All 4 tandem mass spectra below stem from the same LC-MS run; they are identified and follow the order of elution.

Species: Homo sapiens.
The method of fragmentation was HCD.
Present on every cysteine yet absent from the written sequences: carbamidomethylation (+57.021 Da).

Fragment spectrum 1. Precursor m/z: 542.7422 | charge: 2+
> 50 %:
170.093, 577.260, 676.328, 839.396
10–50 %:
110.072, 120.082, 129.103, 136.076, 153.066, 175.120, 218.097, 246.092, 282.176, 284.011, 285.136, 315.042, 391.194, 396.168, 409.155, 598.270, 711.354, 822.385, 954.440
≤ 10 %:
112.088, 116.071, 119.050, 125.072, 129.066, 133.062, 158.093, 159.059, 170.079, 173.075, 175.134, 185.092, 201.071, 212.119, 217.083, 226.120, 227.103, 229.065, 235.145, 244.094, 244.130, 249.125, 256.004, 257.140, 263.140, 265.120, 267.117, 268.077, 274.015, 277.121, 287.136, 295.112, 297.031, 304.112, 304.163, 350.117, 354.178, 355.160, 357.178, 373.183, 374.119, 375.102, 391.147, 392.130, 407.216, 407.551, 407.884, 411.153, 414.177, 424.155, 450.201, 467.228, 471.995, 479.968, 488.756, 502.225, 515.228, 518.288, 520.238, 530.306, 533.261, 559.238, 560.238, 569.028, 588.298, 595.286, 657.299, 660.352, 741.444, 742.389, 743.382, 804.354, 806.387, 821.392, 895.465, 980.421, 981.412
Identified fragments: 112.088 (Imm-R-17), 136.076 (Imm-Y), 158.093 (y1-17), 175.120 (y1), 217.083 (int. ES), 218.097 (a2), 229.065 (b2-17), 235.145 (int. YV-28), 246.092 (b2), 263.140 (int. YV), 267.117 (int. MY-28), 287.136 (y2-17), 295.112 (int. MY), 304.163 (y2), 373.183 (y3-18), 391.147 (b3-18), 391.194 (y3), 392.130 (b3-17), 409.155 (b3), 502.225 (y4-18), 520.238 (y4), 560.238 (y5-17), 577.260 (y5), 676.328 (y6), 839.396 (y7)
Ranking: {"NMYVGESER": "99%"}
Calculated monoisotopic mass: 1083.4655 Da | Explained intensity: 50% | Observed mass: 1083.470 Da
Likely co-fragmented peptide: KDQIMYER, charge 2, m/z 541.77; its peaks: 244.130 (b2), 467.228 (y3), 598.270 (y4), 711.354 (y5), 954.440 (y7)

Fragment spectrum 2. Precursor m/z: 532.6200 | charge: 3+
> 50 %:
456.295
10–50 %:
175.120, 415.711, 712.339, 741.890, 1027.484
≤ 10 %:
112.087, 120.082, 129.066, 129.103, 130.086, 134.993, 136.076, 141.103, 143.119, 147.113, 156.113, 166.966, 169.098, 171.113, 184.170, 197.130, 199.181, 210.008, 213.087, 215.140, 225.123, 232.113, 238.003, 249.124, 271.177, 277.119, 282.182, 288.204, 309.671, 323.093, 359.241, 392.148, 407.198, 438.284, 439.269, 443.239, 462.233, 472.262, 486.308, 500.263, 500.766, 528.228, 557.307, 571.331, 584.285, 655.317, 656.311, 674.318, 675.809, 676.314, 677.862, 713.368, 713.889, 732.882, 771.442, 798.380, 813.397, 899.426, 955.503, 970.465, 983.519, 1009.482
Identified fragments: 112.087 (Imm-R-17), 129.066 (int. GA), 141.103 (int. PA-28), 143.119 (a2), 169.098 (int. PA), 171.113 (b2), 175.120 (y1), 213.087 (int. PD), 271.177 (y2-17), 282.182 (int. PAL), 288.204 (y2), 359.241 (y3), 438.284 (y4-18), 439.269 (y4-17), 443.239 (int. ATNR), 456.295 (y4), 677.862 (y12^2), 732.882 (y14-18^2), 741.890 (y14^2), 771.442 (y7), 983.519 (y9)
Ranking: {"IGATNRPDSLDPALR": "90%"}
Calculated monoisotopic mass: 1594.8427 Da | Explained intensity: 49% | Observed mass: 1594.838 Da

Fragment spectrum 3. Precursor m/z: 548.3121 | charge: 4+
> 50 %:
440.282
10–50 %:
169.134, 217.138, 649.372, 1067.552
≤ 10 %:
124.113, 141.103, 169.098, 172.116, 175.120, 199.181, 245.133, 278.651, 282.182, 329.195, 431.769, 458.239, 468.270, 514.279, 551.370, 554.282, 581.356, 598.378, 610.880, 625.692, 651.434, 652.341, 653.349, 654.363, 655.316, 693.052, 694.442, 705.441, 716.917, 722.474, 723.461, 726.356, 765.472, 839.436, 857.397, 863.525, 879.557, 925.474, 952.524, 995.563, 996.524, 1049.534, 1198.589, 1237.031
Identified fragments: 141.103 (int. PA-28), 169.098 (int. PA), 175.120 (y1), 217.138 (a2), 245.133 (b2), 282.182 (int. PAI), 329.195 (y3), 431.769 (y8-17^2), 440.282 (y8^2), 468.270 (y4-17), 551.370 (int. PAILR), 554.282 (int. PDIID), 581.356 (y5-17), 598.378 (y5), 610.880 (y11^2), 625.692 (y17^3), 649.372 (y18^3), 693.052 (y19^3), 694.442 (y6-17), 716.917 (y13^2), 765.472 (y7-17), 879.557 (y8)
Ranking: {"IMAATNRPDIIDPAILRPGR": "90%"}
Calculated monoisotopic mass: 2189.2103 Da | Explained intensity: 60% | Observed mass: 2189.219 Da

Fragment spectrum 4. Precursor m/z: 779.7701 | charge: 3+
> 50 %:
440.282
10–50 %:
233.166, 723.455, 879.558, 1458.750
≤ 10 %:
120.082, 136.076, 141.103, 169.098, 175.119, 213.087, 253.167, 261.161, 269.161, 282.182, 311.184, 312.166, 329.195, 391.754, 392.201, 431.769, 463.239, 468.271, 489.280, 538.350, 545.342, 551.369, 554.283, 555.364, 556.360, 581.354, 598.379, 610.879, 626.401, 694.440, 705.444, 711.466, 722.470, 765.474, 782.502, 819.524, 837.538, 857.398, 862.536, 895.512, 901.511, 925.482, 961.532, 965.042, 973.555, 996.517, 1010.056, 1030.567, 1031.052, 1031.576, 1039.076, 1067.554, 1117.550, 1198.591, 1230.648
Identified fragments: 120.082 (Imm-F), 141.103 (int. PA-28), 169.098 (int. PA), 175.119 (y1), 213.087 (int. PD), 233.166 (a2), 261.161 (b2), 282.182 (int. PAI), 311.184 (y3-18), 312.166 (y3-17), 329.195 (y3), 391.754 (y7^2), 392.201 (b3), 431.769 (y8-17^2), 440.282 (y8^2), 463.239 (b4), 468.271 (y4-17), 489.280 (y9-17^2), 551.369 (int. PAILR), 554.283 (int. PDIID), 581.354 (y5-17), 598.379 (y5), 610.879 (y11^2), 694.440 (y6-17), 711.466 (y6), 765.474 (y7-17), 782.502 (y7), 862.536 (y8-17), 879.558 (y8), 965.042 (y18-17^2), 973.555 (y18^2), 1030.567 (y19-17^2), 1039.076 (y19^2), 1117.550 (b10), 1458.750 (b13)
Ranking: {"FIMAATNRPDIIDPAILRPGR": "99%"}
Calculated monoisotopic mass: 2336.2787 Da | Explained intensity: 80% | Observed mass: 2336.288 Da